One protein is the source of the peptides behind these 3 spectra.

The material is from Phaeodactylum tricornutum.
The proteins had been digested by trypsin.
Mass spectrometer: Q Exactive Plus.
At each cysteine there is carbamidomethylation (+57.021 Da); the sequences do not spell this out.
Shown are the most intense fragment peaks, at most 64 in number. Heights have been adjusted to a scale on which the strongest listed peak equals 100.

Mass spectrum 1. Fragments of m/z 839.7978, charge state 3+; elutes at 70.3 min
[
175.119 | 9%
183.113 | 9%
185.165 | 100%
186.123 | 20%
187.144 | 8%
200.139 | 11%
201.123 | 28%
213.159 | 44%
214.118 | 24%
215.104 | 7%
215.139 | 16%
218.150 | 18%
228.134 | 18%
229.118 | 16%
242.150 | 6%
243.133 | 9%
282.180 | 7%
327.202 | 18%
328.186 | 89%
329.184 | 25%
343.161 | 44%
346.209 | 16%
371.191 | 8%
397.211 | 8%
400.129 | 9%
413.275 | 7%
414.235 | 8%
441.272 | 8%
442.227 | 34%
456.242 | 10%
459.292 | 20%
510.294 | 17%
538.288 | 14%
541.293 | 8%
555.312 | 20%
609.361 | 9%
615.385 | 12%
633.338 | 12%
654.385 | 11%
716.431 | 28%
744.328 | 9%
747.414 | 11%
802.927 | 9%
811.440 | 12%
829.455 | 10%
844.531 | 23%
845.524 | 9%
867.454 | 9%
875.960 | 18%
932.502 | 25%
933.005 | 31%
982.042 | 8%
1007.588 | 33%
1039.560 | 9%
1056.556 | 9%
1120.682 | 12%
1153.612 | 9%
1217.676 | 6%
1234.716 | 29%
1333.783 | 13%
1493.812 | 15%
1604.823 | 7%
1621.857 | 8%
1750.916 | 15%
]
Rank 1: LVDLNVIEQCVNLYKTGVIQAK (confidence 99%)
Fragment annotation: y2 at 218.150, y3 at 346.209, y4 at 459.292, y6 at 615.385, y7 at 716.431, y8 at 844.531, y9 at 1007.588, y10 at 1120.682, y11 at 1234.716, y12 at 1333.783, y13 at 1493.812, y13^2+ at 747.414, y14 at 1621.857, y14^2+ at 811.440, y15 at 1750.916, y15^2+ at 875.960, y16^2+ at 932.502, y17^2+ at 982.042, b2 at 213.159, b3 at 328.186, b4 at 441.272, b5 at 555.312, b6 at 654.385, y2-H2O at 200.139, y2-NH3 at 201.123, y3-NH3 at 329.184, y11-NH3 at 1217.676, y14-NH3^2+ at 802.927, y15-NH3^2+ at 867.454, b5-NH3 at 538.288, a2 at 185.165, a4 at 413.275, int NV-CO at 186.123, int NV at 214.118, int VD at 215.104, int IE-CO at 215.139, int LN at 228.134, int DL at 229.118, int IQ at 242.150, int IE at 243.133, int LNV at 327.202, int DLN at 343.161, int IEQ at 371.191, int VDLN at 442.227, int NVIE at 456.242, y16^2+ isotope at 933.005

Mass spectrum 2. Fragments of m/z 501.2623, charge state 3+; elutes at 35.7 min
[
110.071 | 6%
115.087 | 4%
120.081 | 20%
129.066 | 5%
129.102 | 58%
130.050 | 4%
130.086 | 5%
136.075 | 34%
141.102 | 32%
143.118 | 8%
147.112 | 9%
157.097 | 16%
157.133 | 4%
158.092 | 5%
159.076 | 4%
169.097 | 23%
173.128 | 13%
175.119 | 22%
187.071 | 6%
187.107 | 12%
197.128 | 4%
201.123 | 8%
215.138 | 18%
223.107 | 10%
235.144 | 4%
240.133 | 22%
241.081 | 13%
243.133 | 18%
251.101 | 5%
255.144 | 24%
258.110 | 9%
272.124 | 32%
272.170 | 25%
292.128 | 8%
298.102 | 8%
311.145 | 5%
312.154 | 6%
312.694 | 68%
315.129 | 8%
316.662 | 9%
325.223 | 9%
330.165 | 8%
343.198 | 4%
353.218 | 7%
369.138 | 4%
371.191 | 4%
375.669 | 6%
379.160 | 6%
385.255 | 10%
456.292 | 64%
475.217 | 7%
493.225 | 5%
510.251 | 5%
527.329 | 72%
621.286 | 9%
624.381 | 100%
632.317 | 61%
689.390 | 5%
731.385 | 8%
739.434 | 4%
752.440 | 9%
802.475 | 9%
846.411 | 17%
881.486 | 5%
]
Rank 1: IESYQEGAPAAIPR (confidence 99%)
Fragment annotation: y1 at 175.119, y2 at 272.170, y3 at 385.255, y4 at 456.292, y5 at 527.329, y6 at 624.381, y6^2+ at 312.694, y8 at 752.440, y9 at 881.486, b2 at 243.133, b3 at 330.165, b4 at 493.225, b5 at 621.286, y1-NH3 at 158.092, y2-NH3 at 255.144, b3-H2O at 312.154, b4-H2O at 475.217, a2 at 215.138, int GA at 129.066, int AP-CO at 141.102, int EG-CO at 159.076, int AP at 169.097, int EG at 187.071, int SY-CO at 223.107, int APA at 240.133, int SY at 251.101, int QE at 258.110, int YQ at 292.128, int QEG at 315.129, int PAAI at 353.218, int SYQ at 379.160, Y immonium at 136.075

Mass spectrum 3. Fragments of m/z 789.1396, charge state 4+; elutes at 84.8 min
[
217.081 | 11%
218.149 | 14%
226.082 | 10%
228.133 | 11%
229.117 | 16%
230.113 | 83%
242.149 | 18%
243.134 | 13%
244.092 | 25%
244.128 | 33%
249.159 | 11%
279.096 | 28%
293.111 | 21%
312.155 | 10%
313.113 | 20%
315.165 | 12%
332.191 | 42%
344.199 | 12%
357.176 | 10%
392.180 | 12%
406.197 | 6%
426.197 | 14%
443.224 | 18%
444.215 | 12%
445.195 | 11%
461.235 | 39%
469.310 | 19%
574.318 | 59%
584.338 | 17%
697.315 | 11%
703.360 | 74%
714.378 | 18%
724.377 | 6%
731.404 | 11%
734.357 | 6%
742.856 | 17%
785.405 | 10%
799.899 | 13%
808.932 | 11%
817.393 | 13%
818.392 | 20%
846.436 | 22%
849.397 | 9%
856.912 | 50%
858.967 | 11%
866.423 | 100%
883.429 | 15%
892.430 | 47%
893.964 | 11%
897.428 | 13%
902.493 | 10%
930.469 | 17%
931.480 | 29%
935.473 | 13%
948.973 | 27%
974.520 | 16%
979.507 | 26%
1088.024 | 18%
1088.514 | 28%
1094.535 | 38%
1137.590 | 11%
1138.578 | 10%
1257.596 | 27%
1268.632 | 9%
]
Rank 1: KLQVDFDKYMSELDAIYDLYELENAK (confidence 99%)
Fragment annotation: y2 at 218.149, y3 at 332.191, y4 at 461.235, y5 at 574.318, y6 at 703.360, y7 at 866.423, y8 at 979.507, y9 at 1094.535, y10 at 1257.596, b4 at 469.310, b5 at 584.338, b6 at 731.404, b7 at 846.436, b8 at 974.520, b9 at 1137.590, b10 at 1268.632, b12^2+ at 742.856, b14^2+ at 856.912, b15^2+ at 892.430, b16^2+ at 948.973, b18^2+ at 1088.024, y3-NH3 at 315.165, y4-H2O at 443.224, y7-NH3 at 849.397, b6-NH3 at 714.378, b15-H2O^2+ at 883.429, int SE at 217.081, int EN-H2O at 226.082, int QV at 228.133, int LD at 229.117, int LQ at 242.149, int EL at 243.134, int EN at 244.092, int DK at 244.128, int YD at 279.096, int YE at 293.111, int LEN at 357.176, int IYD at 392.180, int LYE at 406.197, int SELD at 445.195

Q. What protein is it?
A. Carbonic anhydrase (CA, Q945G8).

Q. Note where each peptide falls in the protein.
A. LVDLNVIEQCVNLYKTGVIQAK (203-224), IESYQEGAPAAIPR (226-239), KLQVDFDKYMSELDAIYDLYELENAK (254-279).

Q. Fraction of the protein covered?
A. Coverage = 62/282 residues = 22%.